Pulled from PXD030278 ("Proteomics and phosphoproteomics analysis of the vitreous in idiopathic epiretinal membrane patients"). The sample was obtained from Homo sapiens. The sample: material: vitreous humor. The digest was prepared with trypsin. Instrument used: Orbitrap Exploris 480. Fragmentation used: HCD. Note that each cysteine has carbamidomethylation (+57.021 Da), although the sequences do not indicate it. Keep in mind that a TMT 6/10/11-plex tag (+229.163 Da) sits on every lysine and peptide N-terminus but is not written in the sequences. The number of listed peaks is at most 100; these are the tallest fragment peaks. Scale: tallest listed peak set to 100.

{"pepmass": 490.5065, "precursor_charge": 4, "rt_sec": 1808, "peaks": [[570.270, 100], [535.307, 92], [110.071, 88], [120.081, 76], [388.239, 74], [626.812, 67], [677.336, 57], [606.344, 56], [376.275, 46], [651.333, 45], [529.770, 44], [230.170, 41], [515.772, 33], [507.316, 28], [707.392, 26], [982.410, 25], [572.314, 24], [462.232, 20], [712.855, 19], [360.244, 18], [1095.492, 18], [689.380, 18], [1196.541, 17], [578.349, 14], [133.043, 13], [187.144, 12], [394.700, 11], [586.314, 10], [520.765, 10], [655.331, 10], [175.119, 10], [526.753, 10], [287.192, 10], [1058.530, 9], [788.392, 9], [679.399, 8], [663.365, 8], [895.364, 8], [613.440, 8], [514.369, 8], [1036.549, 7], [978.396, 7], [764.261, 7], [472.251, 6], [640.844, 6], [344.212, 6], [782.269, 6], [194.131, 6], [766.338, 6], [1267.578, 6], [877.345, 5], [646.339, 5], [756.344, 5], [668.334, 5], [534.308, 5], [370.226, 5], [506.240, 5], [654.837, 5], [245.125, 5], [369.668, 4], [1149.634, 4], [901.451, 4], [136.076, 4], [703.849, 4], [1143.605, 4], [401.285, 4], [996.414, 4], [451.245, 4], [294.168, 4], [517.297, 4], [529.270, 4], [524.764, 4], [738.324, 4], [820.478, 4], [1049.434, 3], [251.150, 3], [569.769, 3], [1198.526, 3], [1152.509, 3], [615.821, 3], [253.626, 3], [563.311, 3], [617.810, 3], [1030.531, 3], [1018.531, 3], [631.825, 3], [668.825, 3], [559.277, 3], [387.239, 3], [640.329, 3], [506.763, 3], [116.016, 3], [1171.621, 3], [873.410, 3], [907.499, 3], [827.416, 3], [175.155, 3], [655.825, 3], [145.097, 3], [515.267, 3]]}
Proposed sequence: GTFATLSELHCDK with a sodium ion in place of a proton (+21.982 Da); the site is not settled, probable
Protein match: Hemoglobin subunit beta (HBB, P68871)
Organism: Homo sapiens
What each peak is: 376.275 (y1 +K), 651.333 (y3 +CD), 788.392 (y4 +H), 394.700 (y4 2+), 451.245 (y5 2+ +L), 526.753 (y6 2+ +E[+21.9819]), 570.270 (y7 2+ +S), 626.812 (y8 2+ +L), 677.336 (y9 2+ +T), 712.855 (y10 2+ +A), 287.192 (b1 +G), 388.239 (b2 +T), 535.307 (b3 +F), 606.344 (b4 +A), 707.392 (b5 +T), 820.478 (b6 +L), 1058.530 (b8 +SE[+21.9819]), 1171.621 (b9 +L), 654.837 (b10 2+ +H), 617.810 (y8-H2O 2+), 668.334 (y9-H2O 2+), 668.825 (y9-NH3 2+), 703.849 (y10-H2O 2+), 370.226 (b2-H2O), 517.297 (b3-H2O), 689.380 (b5-H2O), 360.244 (a2), 507.316 (a3), 578.349 (a4), 679.399 (a5), 1030.531 (a8), 251.150 (internal LH), 110.071 (imm. H), 120.081 (imm. F), 133.043 (imm. C(cam)), 230.170 (intact tag)